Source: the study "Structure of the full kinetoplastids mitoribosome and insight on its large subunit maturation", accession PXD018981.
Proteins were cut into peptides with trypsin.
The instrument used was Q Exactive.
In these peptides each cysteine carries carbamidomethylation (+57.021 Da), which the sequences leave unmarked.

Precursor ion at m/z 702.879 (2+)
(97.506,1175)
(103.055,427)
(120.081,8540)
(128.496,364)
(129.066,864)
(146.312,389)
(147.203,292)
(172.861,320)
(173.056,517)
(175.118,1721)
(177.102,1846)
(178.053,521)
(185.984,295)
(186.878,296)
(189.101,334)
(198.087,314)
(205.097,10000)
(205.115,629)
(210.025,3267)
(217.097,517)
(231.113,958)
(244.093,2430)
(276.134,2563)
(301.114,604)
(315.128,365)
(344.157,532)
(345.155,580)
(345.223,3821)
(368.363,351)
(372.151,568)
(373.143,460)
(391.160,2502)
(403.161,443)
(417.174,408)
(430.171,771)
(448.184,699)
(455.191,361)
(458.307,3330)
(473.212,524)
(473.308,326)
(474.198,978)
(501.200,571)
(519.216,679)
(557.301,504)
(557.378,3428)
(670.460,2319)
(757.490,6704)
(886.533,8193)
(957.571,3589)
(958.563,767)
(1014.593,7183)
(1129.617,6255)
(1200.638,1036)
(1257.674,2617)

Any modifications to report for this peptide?
No, there is none to report.

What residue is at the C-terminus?
It is arginine (R).

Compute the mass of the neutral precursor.
Neutral mass = 2 × (m/z − 1.00728) = 1403.743 Da.

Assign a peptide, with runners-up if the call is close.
{"FGADGAESLVIGLR": 0.99}

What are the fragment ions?
y1 (175.118) | y3 (345.223) | y4 (458.307) | y5 (557.378) | y6 (670.460) | y7 (757.490) | y8 (886.533) | y9 (957.571) | y10 (1014.593) | y11 (1129.617) | y13 (1257.674) | b2 (205.097) | b3 (276.134) | b4 (391.160) | b5 (448.184) | b6 (519.216) | b5-H2O (430.171) | a2 (177.102) | int. GA (129.066) | int. DG (173.056) | int. GAD (244.093) | int. GADG (301.114) | int. ADGA (315.128) | Imm-F (120.081)

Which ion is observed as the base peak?
The m/z 205.097 peak is b2, meaning the first 2 residues (FG), charge 1+.

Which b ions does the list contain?
b2, b3, b4, b5 and b6.

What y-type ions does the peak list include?
y1, y3, y4, y5, y6, y7, y8, y9, y10, y11 and y13.

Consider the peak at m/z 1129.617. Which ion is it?
At m/z 1129.617 the ion is y11, which denotes the last 11 residues (DGAESLVIGLR), charge 1+.